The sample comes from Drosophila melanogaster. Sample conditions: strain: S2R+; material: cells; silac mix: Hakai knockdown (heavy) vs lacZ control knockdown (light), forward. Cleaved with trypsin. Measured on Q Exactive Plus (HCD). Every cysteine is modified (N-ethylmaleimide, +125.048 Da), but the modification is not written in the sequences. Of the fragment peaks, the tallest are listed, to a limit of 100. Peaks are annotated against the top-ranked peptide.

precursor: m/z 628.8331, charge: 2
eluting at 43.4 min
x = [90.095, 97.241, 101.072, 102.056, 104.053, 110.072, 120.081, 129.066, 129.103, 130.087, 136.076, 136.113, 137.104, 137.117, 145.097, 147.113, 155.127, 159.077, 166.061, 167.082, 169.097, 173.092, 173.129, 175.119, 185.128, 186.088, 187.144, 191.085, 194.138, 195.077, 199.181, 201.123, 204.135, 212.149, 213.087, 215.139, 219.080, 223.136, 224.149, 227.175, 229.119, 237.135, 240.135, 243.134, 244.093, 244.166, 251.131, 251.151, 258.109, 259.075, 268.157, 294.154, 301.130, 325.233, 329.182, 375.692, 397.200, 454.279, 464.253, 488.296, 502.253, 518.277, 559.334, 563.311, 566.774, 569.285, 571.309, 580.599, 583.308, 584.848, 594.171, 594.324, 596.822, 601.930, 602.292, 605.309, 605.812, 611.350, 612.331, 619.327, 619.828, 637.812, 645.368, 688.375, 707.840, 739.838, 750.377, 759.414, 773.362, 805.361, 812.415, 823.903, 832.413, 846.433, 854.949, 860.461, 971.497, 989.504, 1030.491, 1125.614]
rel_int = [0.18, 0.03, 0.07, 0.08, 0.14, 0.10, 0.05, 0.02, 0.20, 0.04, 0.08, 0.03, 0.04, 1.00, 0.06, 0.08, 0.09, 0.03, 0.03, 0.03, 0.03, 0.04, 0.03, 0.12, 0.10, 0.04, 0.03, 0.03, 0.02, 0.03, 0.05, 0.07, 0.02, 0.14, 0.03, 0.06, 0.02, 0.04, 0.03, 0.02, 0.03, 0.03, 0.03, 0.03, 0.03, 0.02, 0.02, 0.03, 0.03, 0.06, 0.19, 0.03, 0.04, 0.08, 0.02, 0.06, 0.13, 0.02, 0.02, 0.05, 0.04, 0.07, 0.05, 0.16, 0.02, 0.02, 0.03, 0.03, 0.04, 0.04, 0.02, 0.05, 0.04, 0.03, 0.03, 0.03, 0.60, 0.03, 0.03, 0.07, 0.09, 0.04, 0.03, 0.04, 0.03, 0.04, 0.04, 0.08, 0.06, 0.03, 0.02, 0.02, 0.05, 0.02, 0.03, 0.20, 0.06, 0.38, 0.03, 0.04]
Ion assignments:
155.127	y1
212.149	y2
325.233	y3
488.296	y4
559.334	y5
688.375	y6
759.414	y7
860.461	y8
989.504	y9
1125.614	y10
563.311	y10(2+)
268.157	b2
397.200	b3
569.285	b5
137.117	y1-H2O
194.138	y2-H2O
971.497	y9-H2O
251.131	b2-NH3
619.828	p-H2O(2+)
102.056	imm. E
104.053	imm. M
136.076	imm. Y
ID: MK[+8.0142]ETAEAYLGK[+8.0142]
Posterior probability: 99%
Mass error: +5.0 ppm | Cleavages seen: 10 of 10 | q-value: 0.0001 | Observed mass: 1255.652 Da | Residues whose order the peaks leave open: none